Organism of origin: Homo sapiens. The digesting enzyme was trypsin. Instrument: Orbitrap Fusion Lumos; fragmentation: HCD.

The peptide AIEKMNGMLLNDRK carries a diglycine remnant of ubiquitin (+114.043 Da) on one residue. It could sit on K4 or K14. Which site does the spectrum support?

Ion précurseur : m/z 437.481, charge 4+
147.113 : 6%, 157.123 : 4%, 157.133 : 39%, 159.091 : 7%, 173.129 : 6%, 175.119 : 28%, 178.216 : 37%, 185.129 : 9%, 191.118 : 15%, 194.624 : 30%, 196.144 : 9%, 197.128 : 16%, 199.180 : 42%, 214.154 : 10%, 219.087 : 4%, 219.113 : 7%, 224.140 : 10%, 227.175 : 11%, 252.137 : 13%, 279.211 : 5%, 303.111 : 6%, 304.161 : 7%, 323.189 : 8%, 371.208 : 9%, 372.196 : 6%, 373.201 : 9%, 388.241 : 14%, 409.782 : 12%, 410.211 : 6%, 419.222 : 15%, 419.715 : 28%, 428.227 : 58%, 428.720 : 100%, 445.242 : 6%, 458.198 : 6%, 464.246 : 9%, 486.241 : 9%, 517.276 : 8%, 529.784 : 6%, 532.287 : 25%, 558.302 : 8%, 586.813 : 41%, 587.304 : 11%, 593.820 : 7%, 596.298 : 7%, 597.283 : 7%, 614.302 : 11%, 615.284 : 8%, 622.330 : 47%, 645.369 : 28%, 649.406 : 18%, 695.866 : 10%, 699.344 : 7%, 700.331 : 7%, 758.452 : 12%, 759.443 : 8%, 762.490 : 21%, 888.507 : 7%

y5(2+) at 323.189, y5 at 645.369 and y6 at 758.452 can be explained by K4 but not by K14. Modification site K4, peptide AIEK(gg)MNGMLLNDRK.

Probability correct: 0.99
Interpreted peaks: 147.11 y1, 532.29 y4, 645.37 y5, 323.19 y5(2+), 758.45 y6, 596.30 y10(2+), 185.13 b2, 587.30 y10-18(2+), 157.13 a2